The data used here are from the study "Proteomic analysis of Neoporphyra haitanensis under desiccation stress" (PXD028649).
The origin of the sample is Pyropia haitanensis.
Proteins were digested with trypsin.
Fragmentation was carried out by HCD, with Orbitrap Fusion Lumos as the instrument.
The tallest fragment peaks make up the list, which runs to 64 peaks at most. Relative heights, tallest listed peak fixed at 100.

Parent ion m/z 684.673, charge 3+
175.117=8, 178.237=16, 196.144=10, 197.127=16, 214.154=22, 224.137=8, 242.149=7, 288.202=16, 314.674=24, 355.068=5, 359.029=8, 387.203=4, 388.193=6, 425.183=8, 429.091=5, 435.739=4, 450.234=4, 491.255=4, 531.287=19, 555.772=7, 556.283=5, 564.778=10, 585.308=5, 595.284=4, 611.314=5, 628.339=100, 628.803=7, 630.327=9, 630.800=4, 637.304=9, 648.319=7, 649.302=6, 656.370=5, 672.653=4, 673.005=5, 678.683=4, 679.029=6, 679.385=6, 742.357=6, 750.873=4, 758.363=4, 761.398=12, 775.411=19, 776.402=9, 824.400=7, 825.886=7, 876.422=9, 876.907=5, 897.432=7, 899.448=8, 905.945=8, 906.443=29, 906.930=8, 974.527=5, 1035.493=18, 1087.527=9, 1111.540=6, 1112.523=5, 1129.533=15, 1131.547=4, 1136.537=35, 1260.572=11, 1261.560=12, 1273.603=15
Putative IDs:
#1 QLYFNLHTEMFPGGELR, 0.99
Matched intensity: 66%; Source protein: Uncharacterized protein (I4F81_000505, A0ACC3BJH0); Residues: 129-145; Precursor neutral mass: 2050.997 Da; Order not fixed by the main ion series: Q1-L2, N5-L6, G13-E15
Assignments: [(175.117, "y1 +R"), (288.202, "y2 +L"), (531.287, "y5 +GGE"), (628.339, "y6 +P"), (314.674, "y6++"), (775.411, "y7 +F"), (906.443, "y8 +M"), (1035.493, "y9 +E"), (1136.537, "y10 +T"), (1273.603, "y11 +H"), (637.304, "y11++"), (750.873, "y13++ +NL"), (824.400, "y14++ +F"), (905.945, "y15++ +Y"), (242.149, "b2 +QL"), (611.314, "y6-NH3"), (742.357, "y13-NH3++"), (897.432, "y15-NH3++"), (224.137, "b2-H2O"), (387.203, "b3-H2O"), (648.319, "b5-H2O"), (649.302, "b5-NH3"), (761.398, "b6-H2O"), (899.448, "b7-NH3"), (1129.533, "b9-NH3"), (564.778, "b9-H2O++"), (1260.572, "b10-NH3"), (214.154, "a2"), (425.183, "internal YFN")]